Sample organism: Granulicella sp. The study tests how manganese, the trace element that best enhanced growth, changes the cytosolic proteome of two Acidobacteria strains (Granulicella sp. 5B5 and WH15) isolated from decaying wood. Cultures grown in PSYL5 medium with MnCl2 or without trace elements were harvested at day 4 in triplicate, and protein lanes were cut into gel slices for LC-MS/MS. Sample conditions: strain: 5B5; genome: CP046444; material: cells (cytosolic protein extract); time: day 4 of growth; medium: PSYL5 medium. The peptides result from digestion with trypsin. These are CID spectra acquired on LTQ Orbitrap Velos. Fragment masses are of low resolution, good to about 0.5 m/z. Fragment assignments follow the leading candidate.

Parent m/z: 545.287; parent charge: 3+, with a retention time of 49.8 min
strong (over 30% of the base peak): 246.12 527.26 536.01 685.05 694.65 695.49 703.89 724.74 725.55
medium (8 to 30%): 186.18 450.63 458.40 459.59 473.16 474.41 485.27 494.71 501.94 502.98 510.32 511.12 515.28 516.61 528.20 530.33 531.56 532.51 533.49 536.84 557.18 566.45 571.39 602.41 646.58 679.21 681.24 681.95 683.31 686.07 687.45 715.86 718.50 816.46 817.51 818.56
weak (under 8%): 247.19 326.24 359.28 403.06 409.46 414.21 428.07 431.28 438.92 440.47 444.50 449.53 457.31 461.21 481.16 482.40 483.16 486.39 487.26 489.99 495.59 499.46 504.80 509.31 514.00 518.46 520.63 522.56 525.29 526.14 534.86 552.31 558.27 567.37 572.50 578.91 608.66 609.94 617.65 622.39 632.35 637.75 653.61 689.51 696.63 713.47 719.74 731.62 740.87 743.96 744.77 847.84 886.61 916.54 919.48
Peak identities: 246.12 [y2]; 474.41 [y4]; 571.39 [y5]; 718.50 [y6]; 501.94 [y9(2+)]; 566.45 [y10(2+)]; 681.24 [y12(2+)]; 724.74 [y13(2+)]; 186.18 [b2]; 632.35 [b6]; 916.54 [b9]; 532.51 [b10(2+)]; 694.65 [b13(2+)]; 485.27 [b5-H2O]; 817.51 [y7 or b8]; 572.50 [y5+i]
Likeliest peptide: GKSN[Deamidated]DEGKVFPLDVK
Posterior probability: 0.95
Modifications: deamidation on N4; Bonds covered: 8 of 14; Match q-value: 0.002; Protein match: Co-chaperonin GroES (groES, A0A4Q0T2Y8); Precursor neutral mass: 1632.839 Da; Residues whose order the peaks leave open: G1-K2, N4-D5, G7-V9, L12-D13, V14-K15